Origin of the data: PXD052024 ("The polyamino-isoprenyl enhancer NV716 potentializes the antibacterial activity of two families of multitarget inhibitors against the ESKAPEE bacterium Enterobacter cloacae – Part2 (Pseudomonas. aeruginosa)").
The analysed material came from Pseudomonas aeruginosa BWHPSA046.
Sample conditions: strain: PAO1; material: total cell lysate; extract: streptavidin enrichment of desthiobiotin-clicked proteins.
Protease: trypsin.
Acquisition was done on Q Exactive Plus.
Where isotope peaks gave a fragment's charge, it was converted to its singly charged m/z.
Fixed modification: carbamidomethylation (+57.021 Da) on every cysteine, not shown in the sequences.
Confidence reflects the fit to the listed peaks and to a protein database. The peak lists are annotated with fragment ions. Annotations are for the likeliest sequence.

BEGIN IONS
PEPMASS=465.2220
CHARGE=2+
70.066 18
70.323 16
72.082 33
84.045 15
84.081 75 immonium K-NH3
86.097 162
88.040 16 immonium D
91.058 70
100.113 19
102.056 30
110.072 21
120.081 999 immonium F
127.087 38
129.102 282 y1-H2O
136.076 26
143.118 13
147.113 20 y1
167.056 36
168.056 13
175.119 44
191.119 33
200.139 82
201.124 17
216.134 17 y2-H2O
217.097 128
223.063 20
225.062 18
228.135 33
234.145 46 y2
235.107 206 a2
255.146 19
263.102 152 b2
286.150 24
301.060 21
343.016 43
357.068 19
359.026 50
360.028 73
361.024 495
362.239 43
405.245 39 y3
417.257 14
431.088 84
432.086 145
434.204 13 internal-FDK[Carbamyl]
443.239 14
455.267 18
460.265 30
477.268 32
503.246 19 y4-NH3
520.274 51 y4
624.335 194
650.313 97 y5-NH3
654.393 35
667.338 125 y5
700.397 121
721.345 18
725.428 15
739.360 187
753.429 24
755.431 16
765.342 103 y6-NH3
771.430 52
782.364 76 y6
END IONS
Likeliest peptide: FDFDK[Carbamyl]SK
Reliability: good
Competing matches: n/a
PTMs: carbamylation on K5
Chemical formula: C42H60N10O14
Monoisotopic mass: 928.4290 Da
Backbone bonds with an ion: 6 of 6
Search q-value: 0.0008
Species: Pseudomonas aeruginosa